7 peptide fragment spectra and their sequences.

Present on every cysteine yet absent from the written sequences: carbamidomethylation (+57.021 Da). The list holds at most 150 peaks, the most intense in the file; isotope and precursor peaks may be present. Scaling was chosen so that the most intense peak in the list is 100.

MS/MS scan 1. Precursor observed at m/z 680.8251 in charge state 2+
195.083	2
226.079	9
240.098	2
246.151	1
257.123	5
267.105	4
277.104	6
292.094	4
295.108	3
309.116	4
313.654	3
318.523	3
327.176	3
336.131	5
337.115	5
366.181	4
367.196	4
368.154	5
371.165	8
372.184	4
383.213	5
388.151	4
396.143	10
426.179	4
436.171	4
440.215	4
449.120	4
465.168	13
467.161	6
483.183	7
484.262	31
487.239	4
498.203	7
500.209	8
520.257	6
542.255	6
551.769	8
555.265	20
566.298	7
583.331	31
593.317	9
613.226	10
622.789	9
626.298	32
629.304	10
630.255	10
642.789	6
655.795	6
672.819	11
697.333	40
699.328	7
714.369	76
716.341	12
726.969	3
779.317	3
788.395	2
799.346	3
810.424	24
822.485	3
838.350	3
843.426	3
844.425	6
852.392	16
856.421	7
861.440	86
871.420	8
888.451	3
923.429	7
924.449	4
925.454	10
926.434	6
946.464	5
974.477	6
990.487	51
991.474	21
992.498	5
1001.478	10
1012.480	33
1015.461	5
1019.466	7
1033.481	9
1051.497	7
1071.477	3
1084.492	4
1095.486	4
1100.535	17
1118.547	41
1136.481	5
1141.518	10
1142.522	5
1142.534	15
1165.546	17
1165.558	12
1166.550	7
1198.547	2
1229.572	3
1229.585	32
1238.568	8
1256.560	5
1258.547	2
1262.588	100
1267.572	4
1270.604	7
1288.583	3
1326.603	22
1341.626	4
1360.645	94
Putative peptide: NQQEFMVTHAR, 0.99
Calculated monoisotopic mass: 1359.6354 Da
Precursor mass error: +0.2 ppm
Explained intensity: 38%
From protein: Plasminogen receptor (KT) (Plgrkt, Q9D3P8)
Position in protein: 15-25
Taxon: Mus musculus
Identified fragments:
- b_2-NH3, 226.08
- b_3, 371.17
- y_3, 383.21
- b_4-NH3, 483.18
- y_4, 484.26
- b_4, 500.21
- y_5-NH3, 566.30
- y_5, 583.33
- b_5-NH3, 630.26
- y_6, 714.37
- y_7-H2O, 843.43
- y_7, 861.44
- y_8, 990.49
- y_9-H2O, 1100.54
- y_9, 1118.55
- y_10-NH3, 1229.57
- precursor, 1360.65

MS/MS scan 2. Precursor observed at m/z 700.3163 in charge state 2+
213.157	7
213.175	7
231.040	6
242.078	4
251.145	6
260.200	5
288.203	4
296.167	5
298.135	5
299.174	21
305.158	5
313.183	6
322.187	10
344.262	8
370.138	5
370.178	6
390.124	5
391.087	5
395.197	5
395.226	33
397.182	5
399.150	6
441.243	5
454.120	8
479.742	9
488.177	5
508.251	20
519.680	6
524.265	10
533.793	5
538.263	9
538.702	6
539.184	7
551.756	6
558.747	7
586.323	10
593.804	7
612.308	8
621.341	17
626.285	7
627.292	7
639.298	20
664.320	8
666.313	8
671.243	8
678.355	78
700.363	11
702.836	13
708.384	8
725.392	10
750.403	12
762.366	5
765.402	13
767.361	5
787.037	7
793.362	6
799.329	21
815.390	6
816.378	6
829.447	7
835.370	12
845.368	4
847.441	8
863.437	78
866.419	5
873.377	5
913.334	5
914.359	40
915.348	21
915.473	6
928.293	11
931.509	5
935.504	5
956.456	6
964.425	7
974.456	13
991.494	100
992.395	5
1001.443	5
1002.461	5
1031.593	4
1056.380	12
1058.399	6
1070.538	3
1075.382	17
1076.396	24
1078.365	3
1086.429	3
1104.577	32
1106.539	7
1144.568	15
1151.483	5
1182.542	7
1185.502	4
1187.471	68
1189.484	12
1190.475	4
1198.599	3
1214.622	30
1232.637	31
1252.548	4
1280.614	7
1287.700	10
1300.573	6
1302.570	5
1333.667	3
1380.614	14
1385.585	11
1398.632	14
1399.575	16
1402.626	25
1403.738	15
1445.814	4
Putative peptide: VLLCDCDEFTK, 0.99
Calculated monoisotopic mass: 1398.6159 Da
Precursor mass error: +1.5 ppm
Explained intensity: 16%
From protein: EF-hand domain-containing family member C2 (Efhc2, Q9D485)
Position in protein: 351-361
Taxon: Mus musculus
Identified fragments:
- b_2, 213.16
- y_3, 395.23
- y_4, 524.27
- y_5, 639.30
- y_6, 799.33
- y_7, 914.36
- y_8-H2O, 1056.38
- y_9, 1187.47
- y_10, 1300.57

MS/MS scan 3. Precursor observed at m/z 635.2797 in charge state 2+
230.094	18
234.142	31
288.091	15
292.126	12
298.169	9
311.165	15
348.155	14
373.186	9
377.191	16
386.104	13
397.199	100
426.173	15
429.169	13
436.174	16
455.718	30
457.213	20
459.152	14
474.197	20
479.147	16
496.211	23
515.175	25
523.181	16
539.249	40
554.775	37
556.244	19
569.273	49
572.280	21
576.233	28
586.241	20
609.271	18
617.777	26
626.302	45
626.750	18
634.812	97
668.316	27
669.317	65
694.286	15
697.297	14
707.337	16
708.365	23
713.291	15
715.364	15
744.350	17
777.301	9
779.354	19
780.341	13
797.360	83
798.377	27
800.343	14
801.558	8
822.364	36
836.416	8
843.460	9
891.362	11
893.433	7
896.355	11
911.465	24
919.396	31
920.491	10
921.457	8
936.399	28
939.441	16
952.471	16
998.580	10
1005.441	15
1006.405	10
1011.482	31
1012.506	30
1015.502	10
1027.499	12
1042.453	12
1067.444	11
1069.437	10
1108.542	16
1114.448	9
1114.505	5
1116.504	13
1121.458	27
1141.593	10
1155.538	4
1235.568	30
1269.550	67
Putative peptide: TTMNDYFYSK, 0.90
Calculated monoisotopic mass: 1268.5383 Da
Precursor mass error: +5.1 ppm
Explained intensity: 8%
From protein: Stabilizer of axonemal microtubules 5 (Saxo5, G3XA23)
Position in protein: 281-290
Taxon: Mus musculus
Identified fragments:
- y_2, 234.14
- y_9-NH3^2, 576.23
- y_5, 707.34
- y_6, 822.36
- y_7, 936.40
- y_8, 1067.44

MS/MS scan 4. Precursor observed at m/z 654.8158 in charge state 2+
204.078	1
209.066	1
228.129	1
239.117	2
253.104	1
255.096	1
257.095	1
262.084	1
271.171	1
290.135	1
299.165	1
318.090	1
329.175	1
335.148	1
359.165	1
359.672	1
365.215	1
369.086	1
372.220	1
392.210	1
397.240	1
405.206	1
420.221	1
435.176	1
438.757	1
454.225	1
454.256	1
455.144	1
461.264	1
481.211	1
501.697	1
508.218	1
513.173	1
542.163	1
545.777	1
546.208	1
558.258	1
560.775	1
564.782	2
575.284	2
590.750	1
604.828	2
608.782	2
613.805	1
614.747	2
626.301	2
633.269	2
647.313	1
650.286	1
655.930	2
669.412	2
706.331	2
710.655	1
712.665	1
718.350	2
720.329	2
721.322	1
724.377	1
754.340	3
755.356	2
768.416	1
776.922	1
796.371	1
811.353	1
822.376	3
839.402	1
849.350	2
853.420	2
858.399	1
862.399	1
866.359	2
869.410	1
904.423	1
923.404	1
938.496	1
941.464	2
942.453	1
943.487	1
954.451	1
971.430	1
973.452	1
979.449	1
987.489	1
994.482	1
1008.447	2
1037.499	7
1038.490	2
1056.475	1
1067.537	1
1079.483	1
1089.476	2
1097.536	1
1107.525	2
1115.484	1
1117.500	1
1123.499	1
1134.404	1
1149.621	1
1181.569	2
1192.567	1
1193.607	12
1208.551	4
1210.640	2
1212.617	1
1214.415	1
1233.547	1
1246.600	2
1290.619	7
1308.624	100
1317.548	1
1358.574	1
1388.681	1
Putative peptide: DRPSVYWTER, 0.90
Calculated monoisotopic mass: 1307.6258 Da
Precursor mass error: -6.7 ppm
Explained intensity: 51%
From protein: Isoform 2 of Sperm microtubule associated protein 2 (Spmap2, Q9JMB1-2)
Position in protein: 135-144
Taxon: Mus musculus
Identified fragments:
- b_6^2, 359.67
- y_3, 405.21
- b_6, 718.35
- y_5, 754.34
- y_6, 853.42
- b_7, 904.42
- y_8, 1037.50
- b_9-NH3, 1117.50
- y_9, 1193.61
- precursor, 1308.62

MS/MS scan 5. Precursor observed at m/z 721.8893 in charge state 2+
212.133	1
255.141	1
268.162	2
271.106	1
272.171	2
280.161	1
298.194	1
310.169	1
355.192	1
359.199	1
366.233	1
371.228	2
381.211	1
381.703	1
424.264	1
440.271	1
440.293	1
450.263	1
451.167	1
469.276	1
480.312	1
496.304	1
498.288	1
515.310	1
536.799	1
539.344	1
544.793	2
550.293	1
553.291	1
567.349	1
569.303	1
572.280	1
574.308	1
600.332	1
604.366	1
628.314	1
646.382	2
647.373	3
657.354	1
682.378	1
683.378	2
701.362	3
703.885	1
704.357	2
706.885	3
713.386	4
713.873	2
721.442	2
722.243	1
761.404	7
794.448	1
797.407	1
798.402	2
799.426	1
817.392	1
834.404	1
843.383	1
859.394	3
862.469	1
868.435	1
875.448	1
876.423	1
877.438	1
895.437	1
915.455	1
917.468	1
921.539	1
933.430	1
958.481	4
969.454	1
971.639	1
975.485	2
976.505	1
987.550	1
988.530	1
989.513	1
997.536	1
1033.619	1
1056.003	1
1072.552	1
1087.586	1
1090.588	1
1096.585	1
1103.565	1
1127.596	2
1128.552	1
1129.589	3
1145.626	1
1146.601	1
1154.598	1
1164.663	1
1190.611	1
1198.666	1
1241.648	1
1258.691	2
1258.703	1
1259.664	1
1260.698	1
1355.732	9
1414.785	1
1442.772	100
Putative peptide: SPLGLVDDAFRPR, 0.99
Calculated monoisotopic mass: 1441.7678 Da
Precursor mass error: -2.6 ppm
Explained intensity: 66%
From protein: Synaptopodin-2 (Synpo2, E9Q1U2)
Position in protein: 1132-1144
Taxon: Mus musculus
Identified fragments:
- y_2-NH3, 255.14
- y_2, 272.17
- b_3-H2O, 280.16
- b_4, 355.19
- y_6^2, 381.21
- b_5-H2O, 450.26
- y_9^2, 544.79
- b_6, 567.35
- y_5, 646.38
- b_7, 682.38
- precursor-NH3^2, 713.39
- y_6, 761.40
- b_8, 797.41
- y_7-NH3, 859.39
- b_9, 868.44
- y_7, 876.42
- y_8-NH3, 958.48
- y_8, 975.49
- y_10-H2O, 1127.60
- y_10, 1145.63
- b_11-NH3, 1154.60
- y_11-NH3, 1241.65
- y_11, 1258.69
- y_12, 1355.73
- precursor, 1442.77

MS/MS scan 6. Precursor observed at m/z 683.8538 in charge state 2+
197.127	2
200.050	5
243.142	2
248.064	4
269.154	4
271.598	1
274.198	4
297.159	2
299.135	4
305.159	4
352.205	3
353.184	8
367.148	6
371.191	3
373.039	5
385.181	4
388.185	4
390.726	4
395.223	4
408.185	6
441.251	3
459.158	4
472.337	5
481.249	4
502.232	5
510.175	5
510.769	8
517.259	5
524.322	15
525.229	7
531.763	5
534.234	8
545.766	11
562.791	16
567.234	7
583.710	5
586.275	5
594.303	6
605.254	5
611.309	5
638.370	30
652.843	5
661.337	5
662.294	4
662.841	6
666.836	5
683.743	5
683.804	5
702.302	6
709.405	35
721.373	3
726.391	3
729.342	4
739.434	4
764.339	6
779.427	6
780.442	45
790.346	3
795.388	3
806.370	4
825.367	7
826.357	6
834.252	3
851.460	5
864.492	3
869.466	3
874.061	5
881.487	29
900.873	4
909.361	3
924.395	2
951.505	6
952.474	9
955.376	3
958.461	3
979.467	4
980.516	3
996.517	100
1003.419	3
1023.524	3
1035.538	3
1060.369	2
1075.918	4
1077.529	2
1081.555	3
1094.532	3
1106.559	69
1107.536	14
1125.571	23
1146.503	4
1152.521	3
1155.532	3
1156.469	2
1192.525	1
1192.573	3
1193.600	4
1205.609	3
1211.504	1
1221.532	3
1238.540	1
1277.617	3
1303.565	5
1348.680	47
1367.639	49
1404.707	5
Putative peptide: ELENTAANLHVR, 0.99
Calculated monoisotopic mass: 1365.7001 Da
Precursor mass error: -5.1 ppm
Explained intensity: 33%
From protein: Secretory carrier-associated membrane protein (Scamp2, Q3TU28)
Position in protein: 105-116
Taxon: Mus musculus
Identified fragments:
- y_7^2, 390.73
- y_8^2, 441.25
- y_4, 524.32
- y_10^2, 562.79
- y_5, 638.37
- y_6, 709.41
- b_7, 729.34
- y_7, 780.44
- b_8-H2O, 825.37
- b_8-NH3, 826.36
- y_8, 881.49
- y_10-H2O, 1106.56
- y_10-NH3, 1107.54
- b_11, 1192.57

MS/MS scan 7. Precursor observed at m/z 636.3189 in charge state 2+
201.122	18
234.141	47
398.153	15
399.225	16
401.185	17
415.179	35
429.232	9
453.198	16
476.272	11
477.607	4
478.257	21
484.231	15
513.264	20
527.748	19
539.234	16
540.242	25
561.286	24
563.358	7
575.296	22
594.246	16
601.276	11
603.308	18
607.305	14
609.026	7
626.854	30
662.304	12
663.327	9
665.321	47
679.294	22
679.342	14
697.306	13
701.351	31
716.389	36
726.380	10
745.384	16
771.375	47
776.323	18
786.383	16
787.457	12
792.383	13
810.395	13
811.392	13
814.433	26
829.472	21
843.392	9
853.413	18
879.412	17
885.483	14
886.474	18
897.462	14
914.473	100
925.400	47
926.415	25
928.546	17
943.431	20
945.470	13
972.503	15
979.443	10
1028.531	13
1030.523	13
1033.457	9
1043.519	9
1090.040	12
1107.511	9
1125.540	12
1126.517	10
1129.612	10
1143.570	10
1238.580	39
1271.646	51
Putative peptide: DIEGLHMELSK, 0.99
Calculated monoisotopic mass: 1270.6227 Da
Precursor mass error: +0.4 ppm
Explained intensity: 28%
From protein: Nesprin-2 (Syne2, Q6ZWQ0)
Position in protein: 3223-3233
Taxon: Mus musculus
Identified fragments:
- a_2, 201.12
- y_2, 234.14
- b_4, 415.18
- y_7^2, 429.23
- y_4, 476.27
- y_9-H2O^2, 513.26
- y_5, 607.31
- b_6, 665.32
- y_8-NH3, 897.46
- y_8, 914.47
- b_8, 925.40
- y_9, 1043.52
- b_10-H2O, 1107.51
- b_10, 1125.54

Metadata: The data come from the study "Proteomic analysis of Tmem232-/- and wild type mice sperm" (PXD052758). Material from Mus musculus was analysed. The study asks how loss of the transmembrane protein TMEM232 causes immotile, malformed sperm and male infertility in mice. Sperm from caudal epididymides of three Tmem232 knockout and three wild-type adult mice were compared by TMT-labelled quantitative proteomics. Proteins were proteolysed with trypsin. MS instrument: timsTOF Pro. Fragments with a clear isotope pattern were recalculated as singly charged ions.